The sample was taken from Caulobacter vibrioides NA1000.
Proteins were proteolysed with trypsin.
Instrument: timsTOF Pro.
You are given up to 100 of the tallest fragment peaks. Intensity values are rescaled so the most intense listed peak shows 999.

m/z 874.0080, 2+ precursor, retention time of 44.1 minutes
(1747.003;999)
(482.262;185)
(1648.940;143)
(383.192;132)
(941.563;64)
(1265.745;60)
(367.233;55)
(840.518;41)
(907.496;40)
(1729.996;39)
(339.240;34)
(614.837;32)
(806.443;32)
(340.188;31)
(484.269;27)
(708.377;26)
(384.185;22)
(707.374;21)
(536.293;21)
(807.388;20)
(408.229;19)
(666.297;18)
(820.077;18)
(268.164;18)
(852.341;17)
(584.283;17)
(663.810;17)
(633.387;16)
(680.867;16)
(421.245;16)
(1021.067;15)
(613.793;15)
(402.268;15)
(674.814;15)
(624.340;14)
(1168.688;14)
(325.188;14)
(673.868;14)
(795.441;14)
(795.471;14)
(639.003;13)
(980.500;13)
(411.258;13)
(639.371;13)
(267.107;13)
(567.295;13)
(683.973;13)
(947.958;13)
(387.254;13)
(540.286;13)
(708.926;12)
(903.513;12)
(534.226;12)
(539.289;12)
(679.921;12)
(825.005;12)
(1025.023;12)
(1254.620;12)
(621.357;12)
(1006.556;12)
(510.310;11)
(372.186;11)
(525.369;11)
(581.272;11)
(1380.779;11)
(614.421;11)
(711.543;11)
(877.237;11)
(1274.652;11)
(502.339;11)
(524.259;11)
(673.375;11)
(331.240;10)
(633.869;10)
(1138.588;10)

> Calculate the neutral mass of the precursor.
The value is 1746.001 Da, the product of (m/z − 1.00728) and 2.

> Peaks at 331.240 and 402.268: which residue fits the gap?
The match is alanine (A): gap 71.028, residue mass 71.037.

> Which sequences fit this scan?
VPAVDPGAVTPELVAALK (near certain, 99%)

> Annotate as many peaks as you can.
b3 = 268.164; int(PGAV) = 325.188; y3 = 331.240; a4 = 339.240; int(PEL) = 340.188; b4 = 367.233; int(PAVD) = 383.192; y4 = 402.268; b5 = 482.262; y6 = 614.421; y13^2+ = 633.387; b8 = 707.374; b9 = 806.443; y8 = 840.518; b10 = 907.496; y9 = 941.563; y12 = 1168.688; y13 = 1265.745; y14 = 1380.779; precursor = 1747.003

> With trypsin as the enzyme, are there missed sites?
No missed cleavages.

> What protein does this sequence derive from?
Lysine 2,3-aminomutase (CCNA_00753, A0A0H3C4I7), residues 183 to 200.

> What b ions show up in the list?
b3, b4, b5, b8, b9 and b10.